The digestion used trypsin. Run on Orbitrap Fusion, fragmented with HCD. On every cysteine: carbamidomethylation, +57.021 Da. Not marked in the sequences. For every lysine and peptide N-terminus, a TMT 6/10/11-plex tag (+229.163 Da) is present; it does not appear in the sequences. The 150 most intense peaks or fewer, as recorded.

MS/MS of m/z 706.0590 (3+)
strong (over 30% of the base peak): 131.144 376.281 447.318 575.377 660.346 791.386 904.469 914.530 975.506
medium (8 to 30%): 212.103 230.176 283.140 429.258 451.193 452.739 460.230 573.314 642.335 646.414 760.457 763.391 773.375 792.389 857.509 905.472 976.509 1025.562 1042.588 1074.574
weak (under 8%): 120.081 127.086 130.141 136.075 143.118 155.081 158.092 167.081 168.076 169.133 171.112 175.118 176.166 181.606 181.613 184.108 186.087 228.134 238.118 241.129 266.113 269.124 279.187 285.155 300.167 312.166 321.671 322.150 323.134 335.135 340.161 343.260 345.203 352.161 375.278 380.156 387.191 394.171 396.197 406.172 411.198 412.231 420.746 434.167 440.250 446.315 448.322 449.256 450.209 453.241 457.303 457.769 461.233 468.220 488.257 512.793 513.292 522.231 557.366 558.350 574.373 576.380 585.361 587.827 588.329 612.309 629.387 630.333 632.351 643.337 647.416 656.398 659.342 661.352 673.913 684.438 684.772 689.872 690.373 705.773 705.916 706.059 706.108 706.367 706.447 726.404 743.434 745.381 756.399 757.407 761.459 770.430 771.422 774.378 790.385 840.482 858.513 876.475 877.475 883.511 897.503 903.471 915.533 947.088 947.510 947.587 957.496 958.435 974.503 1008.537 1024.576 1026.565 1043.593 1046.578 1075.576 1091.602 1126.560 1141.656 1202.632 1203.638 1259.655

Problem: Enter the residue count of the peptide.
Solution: 16 residues.

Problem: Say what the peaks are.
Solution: 376.28 -> y1, 447.32 -> y2, 575.38 -> y3, 646.41 -> y4, 760.46 -> y5, 857.51 -> y6, 429.26 -> y6 2+, 914.53 -> y7, 457.77 -> y7 2+, 1042.59 -> y8, 1141.66 -> y9, 345.20 -> b1, 460.23 -> b2, 573.31 -> b3, 660.35 -> b4, 791.39 -> b5, 904.47 -> b6, 975.51 -> b7, 1074.57 -> b8, 1202.63 -> b9, 1259.66 -> b10, 557.37 -> y3-H2O, 558.35 -> y3-NH3, 629.39 -> y4-NH3, 743.43 -> y5-NH3, 840.48 -> y6-NH3, 420.75 -> y6-NH3 2+, 897.50 -> y7-NH3, 449.26 -> y7-NH3 2+, 1025.56 -> y8-NH3, 642.34 -> b4-H2O, 773.38 -> b5-H2O, 957.50 -> b7-H2O, 632.35 -> a4, 763.39 -> a5, 876.48 -> a6, 947.51 -> a7, 1046.58 -> a8, 706.06 -> prec 3+, 127.09 -> int(GP-CO), 143.12 -> int(AV-CO), 155.08 -> int(GP), 158.09 -> int(QG-CO), 171.11 -> int(AV), 184.11 -> int(PN-CO), 186.09 -> int(QG), 212.10 -> int(PN), 228.13 -> int(VQ), 269.12 -> int(GPN), 283.14 -> int(QGP), 285.16 -> int(VQG), 340.16 -> int(GPNA), 411.20 -> int(PNAQ), 130.14 -> reporter ion, 131.14 -> reporter ion, 448.32 -> y2 iso1, 461.23 -> b2 iso1, 576.38 -> y3 iso1, 643.34 -> b4-H2O iso1, 647.42 -> y4 iso1, 661.35 -> b4 iso1, 761.46 -> y5 iso1, 774.38 -> b5-H2O iso1, 792.39 -> b5 iso1, 858.51 -> y6 iso1, 877.48 -> a6 iso1, 905.47 -> b6 iso1, 915.53 -> y7 iso1, 976.51 -> b7 iso1, 1026.57 -> y8-NH3 iso1, 1043.59 -> y8 iso1, 1075.58 -> b8 iso1, 1203.64 -> b9 iso1

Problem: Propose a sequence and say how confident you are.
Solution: DDLSMIAVQGPNAQAK - secure, 99%

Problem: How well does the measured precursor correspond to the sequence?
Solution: The deviation from the calculated m/z of 706.0539 is +7.2 ppm.

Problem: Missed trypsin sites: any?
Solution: Missed sites: 0.

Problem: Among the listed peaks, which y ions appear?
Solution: y1, y2, y3, y4, y5, y6, y7, y8 and y9.